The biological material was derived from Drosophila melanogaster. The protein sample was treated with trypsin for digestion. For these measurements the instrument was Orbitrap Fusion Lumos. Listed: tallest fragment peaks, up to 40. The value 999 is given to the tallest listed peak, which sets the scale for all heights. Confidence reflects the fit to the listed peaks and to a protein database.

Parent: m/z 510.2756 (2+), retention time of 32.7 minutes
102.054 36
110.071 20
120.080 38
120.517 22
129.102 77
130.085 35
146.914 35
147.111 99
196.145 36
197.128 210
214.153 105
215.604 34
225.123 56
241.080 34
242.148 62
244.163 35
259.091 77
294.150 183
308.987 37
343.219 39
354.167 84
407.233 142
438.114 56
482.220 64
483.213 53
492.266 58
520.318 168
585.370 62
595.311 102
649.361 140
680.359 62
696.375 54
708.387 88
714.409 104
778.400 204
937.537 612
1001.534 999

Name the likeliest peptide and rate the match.
QLEELIM[Oxidation]K
How sure: confident

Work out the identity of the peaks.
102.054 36 imm(E)
110.071 20 unknown
120.080 38 unknown
120.517 22 unknown
129.102 77 y1-H2O
130.085 35 y1-NH3
146.914 35 unknown
147.111 99 y1
196.145 36 unknown
197.128 210 unknown
214.153 105 a2
215.604 34 unknown
225.123 56 b2-NH3
241.080 34 unknown
242.148 62 b2
244.163 35 unknown
259.091 77 unknown
294.150 183 y2
308.987 37 unknown
343.219 39 unknown
354.167 84 b3-NH3
407.233 142 y3
438.114 56 unknown
482.220 64 b4-H2O
483.213 53 b4-NH3
492.266 58 unknown
520.318 168 y4
585.370 62 unknown
595.311 102 b5-H2O
649.361 140 y5
680.359 62 unknown
696.375 54 unknown
708.387 88 b6-H2O
714.409 104 y6-CH4SO
778.400 204 y6
937.537 612 unknown
1001.534 999 unknown

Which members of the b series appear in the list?
b2.

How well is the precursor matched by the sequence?
Calc. m/z 510.2757, error -0.2 ppm.

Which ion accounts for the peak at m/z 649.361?
The peak at m/z 649.361 comes from y5, that is, the last 5 residues (ELIMK), charge 1+.